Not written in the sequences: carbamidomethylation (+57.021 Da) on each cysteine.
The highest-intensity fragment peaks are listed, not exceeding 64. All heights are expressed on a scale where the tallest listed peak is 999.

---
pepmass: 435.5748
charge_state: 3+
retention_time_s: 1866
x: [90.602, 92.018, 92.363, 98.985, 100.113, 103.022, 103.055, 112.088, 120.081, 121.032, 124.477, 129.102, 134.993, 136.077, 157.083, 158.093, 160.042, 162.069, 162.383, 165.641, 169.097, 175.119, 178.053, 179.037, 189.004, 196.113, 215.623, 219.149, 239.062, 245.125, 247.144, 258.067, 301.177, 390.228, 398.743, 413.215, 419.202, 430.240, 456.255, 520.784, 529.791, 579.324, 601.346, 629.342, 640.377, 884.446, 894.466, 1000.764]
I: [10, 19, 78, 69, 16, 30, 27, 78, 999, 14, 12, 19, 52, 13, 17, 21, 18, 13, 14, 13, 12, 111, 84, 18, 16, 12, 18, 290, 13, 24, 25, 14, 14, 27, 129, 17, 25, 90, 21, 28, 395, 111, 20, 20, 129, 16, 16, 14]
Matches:
* FVFDRPLPASR, probability 99%
Mods: none
Elemental formula: C61H93N17O15
Monoisotopic mass: 1303.7037 Da
Share of listed intensity explained: 79%
Source protein: Proteasome subunit alpha type (PSA1, B5X959)
Precursor neutral mass: 1303.703 Da
Order taken from the database: P6-L7, P8-S10
Fragment matches: imm. R-NH3 at 112.088, imm. F at 120.081, y1-NH3 at 158.093, int(PA) at 169.097, y1 at 175.119, y4++ at 215.623, a2 at 219.149, y2-NH3 at 245.125, b2 at 247.144, y7-NH3++ at 390.228, y7++ at 398.743, y4-NH3 at 413.215, int(FDR) at 419.202, y4 at 430.240, y8++ at 456.255, y9-H2O++ at 520.784, y9++ at 529.791, y10++ at 579.324, y6 at 640.377

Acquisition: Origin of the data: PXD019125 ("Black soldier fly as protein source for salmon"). Sample origin: Salmo salar. Experimental condition: material: skin mucus; time: 7 weeks of feeding. Proteins were subjected to digestion with trypsin. Note that the data were acquired on Q Exactive with HCD fragmentation.